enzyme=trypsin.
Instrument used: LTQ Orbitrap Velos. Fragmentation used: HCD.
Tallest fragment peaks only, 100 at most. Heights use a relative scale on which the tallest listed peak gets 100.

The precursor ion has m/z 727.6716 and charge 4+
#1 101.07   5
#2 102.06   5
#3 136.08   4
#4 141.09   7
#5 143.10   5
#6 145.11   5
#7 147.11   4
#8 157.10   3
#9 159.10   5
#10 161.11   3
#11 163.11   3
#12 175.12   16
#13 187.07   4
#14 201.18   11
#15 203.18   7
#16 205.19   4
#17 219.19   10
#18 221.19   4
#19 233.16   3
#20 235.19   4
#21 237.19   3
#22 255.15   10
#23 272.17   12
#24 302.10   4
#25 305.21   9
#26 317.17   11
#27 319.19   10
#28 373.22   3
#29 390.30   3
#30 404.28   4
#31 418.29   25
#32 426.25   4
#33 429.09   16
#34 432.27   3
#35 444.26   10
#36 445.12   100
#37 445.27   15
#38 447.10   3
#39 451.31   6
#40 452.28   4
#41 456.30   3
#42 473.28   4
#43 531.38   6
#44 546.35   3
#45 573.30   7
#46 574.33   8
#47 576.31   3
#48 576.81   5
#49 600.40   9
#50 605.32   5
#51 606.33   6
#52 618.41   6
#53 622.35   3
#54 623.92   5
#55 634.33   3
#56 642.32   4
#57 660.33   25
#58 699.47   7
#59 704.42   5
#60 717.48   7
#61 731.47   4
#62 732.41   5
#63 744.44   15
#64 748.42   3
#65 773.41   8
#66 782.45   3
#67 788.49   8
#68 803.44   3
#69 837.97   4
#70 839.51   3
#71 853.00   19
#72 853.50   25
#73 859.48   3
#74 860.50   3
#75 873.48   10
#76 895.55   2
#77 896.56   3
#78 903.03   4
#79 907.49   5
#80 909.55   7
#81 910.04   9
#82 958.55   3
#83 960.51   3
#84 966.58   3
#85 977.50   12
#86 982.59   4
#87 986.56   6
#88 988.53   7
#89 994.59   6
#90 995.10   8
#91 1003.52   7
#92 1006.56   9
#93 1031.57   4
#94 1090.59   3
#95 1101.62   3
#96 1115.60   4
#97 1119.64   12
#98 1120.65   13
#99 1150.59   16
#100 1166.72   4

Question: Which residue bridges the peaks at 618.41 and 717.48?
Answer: The distance between the peaks is 99.07, which fits the residue mass of valine (V), 99.07.

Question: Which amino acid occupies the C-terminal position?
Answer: Arginine, written R.

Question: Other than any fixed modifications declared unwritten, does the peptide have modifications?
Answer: Yes. Reportable: an iTRAQ 8-plex tag on the N-terminus and an iTRAQ 8-plex tag on K6.

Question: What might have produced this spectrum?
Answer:
* (itraq8)-ILSVPK(itraq8)VDDEILGFISEATPR (very strong, 99%)

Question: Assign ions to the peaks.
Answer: 853.50 -> b10++ isotope, 418.29 -> b1, 660.33 -> y6, 853.00 -> b10++, 175.12 -> y1, 272.17 -> y2, 977.50 -> y9, 444.26 -> y4, 255.15 -> y2-NH3, 910.04 -> b11++ isotope, 305.21 -> intact tag, 600.40 -> b3-H2O, 995.10 -> b13++ isotope, 788.49 -> b9++, 773.41 -> y7, 573.30 -> y5, 717.48 -> b4, 988.53 -> int. PK(itraq8)VDDE, 699.47 -> b4-H2O, 909.55 -> b11++, 531.38 -> b2, 618.41 -> b3, 994.59 -> b13++, 102.06 -> imm(E), 623.92 -> b6++, 642.32 -> y6-H2O, 426.25 -> y4-H2O, 859.48 -> int. PK(itraq8)VDD, 1090.59 -> y10, 390.30 -> a1, 373.22 -> y3, 860.50 -> int. PK(itraq8)VDD isotope

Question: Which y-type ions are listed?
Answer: y1, y2, y3, y4, y5, y6, y7, y9 and y10.

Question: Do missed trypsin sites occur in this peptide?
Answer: The sequence shows 1: after K6.